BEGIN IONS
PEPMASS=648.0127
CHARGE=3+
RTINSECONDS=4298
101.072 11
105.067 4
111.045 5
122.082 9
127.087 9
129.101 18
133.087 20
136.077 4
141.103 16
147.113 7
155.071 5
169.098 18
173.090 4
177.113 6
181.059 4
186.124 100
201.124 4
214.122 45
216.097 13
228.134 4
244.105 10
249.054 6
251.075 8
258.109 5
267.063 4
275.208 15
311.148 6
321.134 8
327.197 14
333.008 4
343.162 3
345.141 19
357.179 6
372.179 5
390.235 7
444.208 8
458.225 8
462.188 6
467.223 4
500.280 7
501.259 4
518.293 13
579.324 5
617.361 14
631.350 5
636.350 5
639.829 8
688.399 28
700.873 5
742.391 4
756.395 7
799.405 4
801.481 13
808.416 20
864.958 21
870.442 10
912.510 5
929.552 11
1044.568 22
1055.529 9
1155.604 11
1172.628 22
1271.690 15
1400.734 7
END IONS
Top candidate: NVISQEVQDQIAVQDKK
Conf.: high, 99%
Modifications: none
Molecular formula: C82H140N24O30
Error: -0.2 ppm
Precursor neutral mass: 1941.016 Da
Fragment matches: a2 (186.124), b2 (214.122), y6 (688.399), y9 (1044.568), y10 (1172.628), y15++ (864.958), y14++ (808.416), int. SQE (345.141), y1-H2O (129.101), y11 (1271.690), y2 (275.208), y5 (617.361), y4 (518.293), int. SQ (216.097), y7 (801.481), y10-NH3 (1155.604), y8 (929.552), imm. Q (101.072), int. ISQE (458.225), int. SQEV (444.208), y4-H2O (500.280), y3 (390.235), y13-NH3++ (756.395), y12 (1400.734), y1 (147.113), int. QEV (357.179), y12++ (700.873), y8-NH3 (912.510), y11++ (636.350), int. QE (258.109), int. VQ (228.134), int. IS (201.124), y14-H2O++ (799.405), int. VQD (343.162)

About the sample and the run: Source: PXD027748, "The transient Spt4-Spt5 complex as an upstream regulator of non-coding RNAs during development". Organism: Paramecium tetraurelia. The study examines the role of the Spt4-Spt5 elongation complex in germline non-coding transcription during meiosis in Paramecium tetraurelia. Cells expressing 3xFLAG-tagged Spt4mB or Spt5m, and control cells, were harvested at the start of the sexual cycle, and anti-FLAG pull-downs were analysed by mass spectrometry to identify interacting proteins. The protein sample was treated with trypsin for digestion. Note that the instrument was Q Exactive.